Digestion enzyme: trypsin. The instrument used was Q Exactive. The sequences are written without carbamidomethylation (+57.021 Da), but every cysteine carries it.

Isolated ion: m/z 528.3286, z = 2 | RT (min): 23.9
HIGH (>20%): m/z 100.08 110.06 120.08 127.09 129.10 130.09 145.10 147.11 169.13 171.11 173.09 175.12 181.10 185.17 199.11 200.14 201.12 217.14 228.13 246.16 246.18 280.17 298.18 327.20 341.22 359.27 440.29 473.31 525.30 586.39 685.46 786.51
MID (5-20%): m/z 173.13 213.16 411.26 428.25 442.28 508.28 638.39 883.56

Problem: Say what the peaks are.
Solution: y1-H2O (129.10); y1-NH3 (130.09); a2 (145.10); y1 (147.11); b2 (173.09); y2 (246.18); int PTV-H2O (280.17); int PTV (298.18); int VIN (327.20); int INL (341.22); y3 (359.27); int PTVI (411.26); int TVIN (428.25); int VINL (440.29); y8++ (442.28); y4 (473.31); int PTVIN (525.30); y5 (586.39); int PTVINL (638.39); y6 (685.46); y7 (786.51); y8 (883.56)

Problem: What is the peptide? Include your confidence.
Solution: ATPTVINLVK
ID confidence: 0.99
Could also be: none found

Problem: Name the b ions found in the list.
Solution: b2.